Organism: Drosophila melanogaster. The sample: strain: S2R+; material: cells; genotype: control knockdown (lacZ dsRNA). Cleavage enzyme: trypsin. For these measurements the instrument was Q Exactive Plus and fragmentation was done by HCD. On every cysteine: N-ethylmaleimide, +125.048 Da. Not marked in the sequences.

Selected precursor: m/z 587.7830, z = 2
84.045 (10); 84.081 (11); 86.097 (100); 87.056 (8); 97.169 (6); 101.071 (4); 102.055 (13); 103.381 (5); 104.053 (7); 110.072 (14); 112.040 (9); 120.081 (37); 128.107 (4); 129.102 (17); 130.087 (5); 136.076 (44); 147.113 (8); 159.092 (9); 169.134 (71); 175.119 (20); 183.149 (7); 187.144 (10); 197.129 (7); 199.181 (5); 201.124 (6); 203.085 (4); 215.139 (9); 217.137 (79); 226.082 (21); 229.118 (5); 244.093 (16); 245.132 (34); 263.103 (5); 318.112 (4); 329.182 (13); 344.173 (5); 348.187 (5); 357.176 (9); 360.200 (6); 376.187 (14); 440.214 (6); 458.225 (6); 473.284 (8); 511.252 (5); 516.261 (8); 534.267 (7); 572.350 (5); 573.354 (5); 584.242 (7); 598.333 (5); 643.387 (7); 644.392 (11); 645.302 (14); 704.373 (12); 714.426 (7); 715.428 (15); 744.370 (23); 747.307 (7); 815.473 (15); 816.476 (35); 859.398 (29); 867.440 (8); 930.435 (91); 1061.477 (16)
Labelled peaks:
175.119 → y1 +R
516.261 → y3 +LC
645.302 → y4 +E
744.370 → y5 +V
859.398 → y6 +D
930.435 → y7 +A
1061.477 → y8 +M
245.132 → b2 +LM
217.137 → a2
201.124 → internal VE-CO
203.085 → internal MA
229.118 → internal VE
318.112 → internal MAD
84.045 → imm(E-H2O)
86.097 → imm(L/I)
102.055 → imm(E)
104.053 → imm(M)
Interpretation: LMADVELCR
Est. probability: 99%
Mods: only the fixed ones
Molecular formula: C49H83N13O16S2
Calculated monoisotopic mass: 1173.5522 Da
Precursor error: -0.7 ppm
Share of listed intensity explained: 46%
Cleavages seen: 7 of 8
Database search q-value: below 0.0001
Observed mass: 1173.551 Da
Order not shown by the fragments: L7-C8